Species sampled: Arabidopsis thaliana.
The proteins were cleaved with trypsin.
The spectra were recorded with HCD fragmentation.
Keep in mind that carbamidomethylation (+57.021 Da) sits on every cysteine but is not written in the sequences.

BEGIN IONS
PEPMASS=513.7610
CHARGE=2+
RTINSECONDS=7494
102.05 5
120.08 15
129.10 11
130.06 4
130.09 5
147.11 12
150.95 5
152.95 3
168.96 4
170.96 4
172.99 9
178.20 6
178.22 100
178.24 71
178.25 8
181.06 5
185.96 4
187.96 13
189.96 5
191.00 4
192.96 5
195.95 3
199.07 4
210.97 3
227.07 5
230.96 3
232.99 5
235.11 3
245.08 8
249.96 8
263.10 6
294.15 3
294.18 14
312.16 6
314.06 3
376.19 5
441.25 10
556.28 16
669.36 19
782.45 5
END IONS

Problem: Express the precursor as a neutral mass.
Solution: 1025.507 Da [(m/z − 1.00728) × 2].

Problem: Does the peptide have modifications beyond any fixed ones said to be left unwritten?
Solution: Negative.

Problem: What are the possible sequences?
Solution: EDILDFFK
Conf.: high

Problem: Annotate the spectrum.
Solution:
a1: 102.05
F immonium: 120.08
y1-H2O: 129.10
y1-NH3: 130.09
y1: 147.11
b2-H2O: 227.07
b2: 245.08
y2: 294.18
int LDF: 376.19
y3: 441.25
y4: 556.28
y5: 669.36
y6: 782.45

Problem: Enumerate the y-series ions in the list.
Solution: y1, y2, y3, y4, y5 and y6.

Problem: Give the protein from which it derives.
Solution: RNA-binding (RRM/RBD/RNP motifs) family protein (At3g20890, F4IWB2), residues 218 to 225 (other genes whose proteins hold it: 1).

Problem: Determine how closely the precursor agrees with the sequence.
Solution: From the calculated m/z, 513.7608, an error of +0.5 ppm follows.